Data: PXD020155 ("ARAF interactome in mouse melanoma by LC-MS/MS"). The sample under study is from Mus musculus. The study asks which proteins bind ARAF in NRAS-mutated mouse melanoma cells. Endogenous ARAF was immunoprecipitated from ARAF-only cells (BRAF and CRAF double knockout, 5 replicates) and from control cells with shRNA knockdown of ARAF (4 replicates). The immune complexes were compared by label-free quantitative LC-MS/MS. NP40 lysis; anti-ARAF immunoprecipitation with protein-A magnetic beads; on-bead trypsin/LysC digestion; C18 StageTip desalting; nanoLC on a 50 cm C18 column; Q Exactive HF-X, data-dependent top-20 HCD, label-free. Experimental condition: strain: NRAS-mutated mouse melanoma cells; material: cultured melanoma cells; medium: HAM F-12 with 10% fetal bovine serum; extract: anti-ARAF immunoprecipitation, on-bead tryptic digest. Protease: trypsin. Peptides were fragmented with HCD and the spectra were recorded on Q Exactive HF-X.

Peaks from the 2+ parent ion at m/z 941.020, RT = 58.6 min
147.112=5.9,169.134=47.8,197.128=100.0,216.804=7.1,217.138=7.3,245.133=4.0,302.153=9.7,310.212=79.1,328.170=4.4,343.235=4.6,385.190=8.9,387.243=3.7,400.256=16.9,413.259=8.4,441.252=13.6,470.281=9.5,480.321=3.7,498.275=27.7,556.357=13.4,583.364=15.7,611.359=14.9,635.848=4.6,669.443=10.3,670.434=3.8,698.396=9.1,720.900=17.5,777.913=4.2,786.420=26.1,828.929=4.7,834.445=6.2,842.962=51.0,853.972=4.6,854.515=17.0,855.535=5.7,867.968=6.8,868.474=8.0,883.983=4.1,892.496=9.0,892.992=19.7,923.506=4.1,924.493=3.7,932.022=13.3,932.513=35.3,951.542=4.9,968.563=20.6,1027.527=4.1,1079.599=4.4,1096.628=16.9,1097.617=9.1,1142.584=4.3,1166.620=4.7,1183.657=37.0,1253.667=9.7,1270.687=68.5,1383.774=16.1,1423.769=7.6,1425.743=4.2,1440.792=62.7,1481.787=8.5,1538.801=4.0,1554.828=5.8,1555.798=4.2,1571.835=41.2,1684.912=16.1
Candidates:
  PVIMGLSSQNGQLRGPVK: very strong, 99%
Chemical formula: C81H141N25O24S | Share of listed intensity explained: 90% | Protein's organism: Mus musculus | Precursor neutral mass: 1880.025 Da
Matched peaks: 197.128: b2; 310.212: b3; 1270.687: y12; 1440.792: y14; 842.962: y16^2+; 169.134: a2; 1571.835: y15; 1183.657: y11; 932.513: p-NH3^2+; 498.275: b5; 786.420: y15^2+; 968.563: y9; 720.900: y14^2+; 854.515: y8; 1096.628: y10; 400.256: y4; 1383.774: y13; 1684.912: y16; 583.364: a6; 611.359: b6; 441.252: b4; 556.357: y5; 932.022: p-H2O^2+; 669.443: y6; 1253.667: y12-NH3; 302.153: internal IMG; 470.281: a5; 698.396: b7; 892.496: y17^2+; 1481.787: b14; 413.259: a4; 868.474: b17^2+ 13C; 1423.769: y14-NH3; 217.138: internal IM-CO; 867.968: b17^2+; 834.445: y16-NH3^2+; 147.112: y1; 951.542: y9-NH3; 1166.620: y11-NH3; 635.848: y12^2+; 343.235: y3; 1079.599: y10-NH3; 777.913: y15-NH3^2+; 883.983: y17-NH3^2+; 1027.527: b10; 1538.801: b15; 245.133: internal IM